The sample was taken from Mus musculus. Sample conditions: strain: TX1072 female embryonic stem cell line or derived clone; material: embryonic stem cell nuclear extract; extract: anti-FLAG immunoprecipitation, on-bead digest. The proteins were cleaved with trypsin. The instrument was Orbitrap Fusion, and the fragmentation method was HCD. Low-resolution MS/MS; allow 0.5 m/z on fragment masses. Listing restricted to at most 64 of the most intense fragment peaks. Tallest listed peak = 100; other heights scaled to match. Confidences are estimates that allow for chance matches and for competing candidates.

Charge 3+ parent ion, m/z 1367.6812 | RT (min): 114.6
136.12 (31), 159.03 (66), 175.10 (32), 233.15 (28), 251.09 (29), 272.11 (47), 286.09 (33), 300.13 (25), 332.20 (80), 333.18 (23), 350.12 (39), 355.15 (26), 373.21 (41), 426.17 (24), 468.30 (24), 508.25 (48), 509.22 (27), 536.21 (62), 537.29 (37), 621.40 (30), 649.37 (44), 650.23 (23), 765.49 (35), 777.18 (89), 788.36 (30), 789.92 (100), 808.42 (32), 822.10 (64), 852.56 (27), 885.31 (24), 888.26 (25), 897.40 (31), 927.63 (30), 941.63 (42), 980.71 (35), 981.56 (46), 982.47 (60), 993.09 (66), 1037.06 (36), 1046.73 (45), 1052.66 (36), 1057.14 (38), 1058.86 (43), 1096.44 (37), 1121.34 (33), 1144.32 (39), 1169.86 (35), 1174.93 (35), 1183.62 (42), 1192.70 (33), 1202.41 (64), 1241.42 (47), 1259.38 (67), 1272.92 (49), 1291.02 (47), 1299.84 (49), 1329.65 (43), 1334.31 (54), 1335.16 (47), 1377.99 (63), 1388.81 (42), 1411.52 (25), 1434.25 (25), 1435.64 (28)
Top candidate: YSVWIGGSILASLSTFQQMWISKQEYDESGPSIVHR with an M+1 precursor
Confidence: 50%
Not ruled out: YSVWIGGSILASLSTFQ(deam)QMWISKQEYDESGPSIVHR (prob. 10%); YSVWIGGSILASLSTFQQ(deam)MWISKQEYDESGPSIVHR (prob. 10%); YSVWIGGSILASLSTFQQMWISKQ(deam)EYDESGPSIVHR (prob. 10%); other (prob. 20%)
What each peak is, assuming the first: 136.12 (Imm-Y) | 159.03 (Imm-W) | 175.10 (y1) | 233.15 (b2-18) | 251.09 (b2) | 350.12 (b3) | 355.15 (y6^2) | 536.21 (b4) | 621.40 (a5) | 649.37 (b5) | 650.23 (b5+i) | 765.49 (y7) | 852.56 (y8) | 981.56 (y9) | 1046.73 (y27^3) | 1096.44 (y10) | 1259.38 (y11) | 1388.81 (y12)